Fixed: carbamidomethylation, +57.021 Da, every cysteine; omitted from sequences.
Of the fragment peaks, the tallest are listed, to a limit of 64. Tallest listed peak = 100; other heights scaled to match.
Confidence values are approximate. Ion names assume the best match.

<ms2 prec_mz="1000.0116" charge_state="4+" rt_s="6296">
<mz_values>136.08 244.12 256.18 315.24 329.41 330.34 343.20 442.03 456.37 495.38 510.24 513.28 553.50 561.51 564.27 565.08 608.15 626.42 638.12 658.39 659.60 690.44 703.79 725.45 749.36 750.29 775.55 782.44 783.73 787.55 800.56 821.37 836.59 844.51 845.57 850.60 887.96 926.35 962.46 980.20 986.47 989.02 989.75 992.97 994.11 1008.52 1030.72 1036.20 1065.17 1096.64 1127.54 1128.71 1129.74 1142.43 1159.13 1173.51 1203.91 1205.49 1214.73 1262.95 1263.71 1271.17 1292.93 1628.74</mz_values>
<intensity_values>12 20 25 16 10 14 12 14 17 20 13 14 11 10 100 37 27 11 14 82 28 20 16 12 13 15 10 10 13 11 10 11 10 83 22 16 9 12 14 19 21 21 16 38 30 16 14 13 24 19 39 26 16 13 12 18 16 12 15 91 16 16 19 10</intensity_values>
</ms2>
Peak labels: 658.39 (y6+); 787.55 (y7+ +E); 844.51 (y8+ +G); 1127.54 (y10+ +PW); 564.27 (y10++); 1628.74 (y15+); 1262.95 (y23++); 244.12 (b3+ +TAA); 343.20 (b4+ +V); 456.37 (b5+ +L); 513.28 (b6+ +G); 725.45 (b8+ +VI); 782.44 (b9+ +G); 992.97 (b21++); 495.38 (b6-H2O+); 315.24 (a4+); 136.08 (Y immonium); 845.57 (y8+ M+1); 1128.71 (y10+ M+1)
Top candidate: TAAVLGVIGGSGVYDLPGLEDVREEAITSPWGEPSDALR (prob. 0.90)
Mods: none | Calculated mass: 3996.0116 Da | Error: +1.4 ppm | Intensity explained: 47% | Source protein: S-methyl-5'-thioadenosine phosphorylase (mtnP, A0AAX3WB10) | Position in protein: 2-40 | Organism: Methylorubrum extorquens

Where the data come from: The material is from Methylorubrum extorquens PA1. Recorded for this sample: strain: PA1; material: bacterial cells. Proteins were digested with trypsin. Acquired on Orbitrap Fusion with HCD. Fragments were measured at unit resolution, so match them within 0.5 m/z.